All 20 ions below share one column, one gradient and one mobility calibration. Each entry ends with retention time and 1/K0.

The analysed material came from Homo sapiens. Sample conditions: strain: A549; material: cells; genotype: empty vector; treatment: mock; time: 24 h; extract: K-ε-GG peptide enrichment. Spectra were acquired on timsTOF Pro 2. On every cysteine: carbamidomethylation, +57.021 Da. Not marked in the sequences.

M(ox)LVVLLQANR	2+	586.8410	35.8	0.842
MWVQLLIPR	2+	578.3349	47.9	0.853
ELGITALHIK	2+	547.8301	34.1	0.867
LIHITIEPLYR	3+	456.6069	39.2	0.772
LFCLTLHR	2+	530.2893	34.3	0.823
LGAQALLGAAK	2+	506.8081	32.4	0.782
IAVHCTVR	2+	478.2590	18.0	0.784
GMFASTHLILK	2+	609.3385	34.6	0.898
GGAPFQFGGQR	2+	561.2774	30.8	0.802
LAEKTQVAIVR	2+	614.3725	26.3	0.900
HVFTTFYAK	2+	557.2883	28.2	0.837
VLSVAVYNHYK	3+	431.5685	28.5	0.750
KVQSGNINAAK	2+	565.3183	14.0	0.830
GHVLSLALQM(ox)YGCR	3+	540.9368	33.6	0.767
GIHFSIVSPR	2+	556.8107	32.6	0.907
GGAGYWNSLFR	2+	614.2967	41.3	0.860
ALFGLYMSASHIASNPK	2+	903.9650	39.3	1.107
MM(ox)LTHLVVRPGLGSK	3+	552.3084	30.0	0.786
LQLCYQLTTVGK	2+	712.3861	36.6	0.949
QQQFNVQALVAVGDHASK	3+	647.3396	37.7	0.886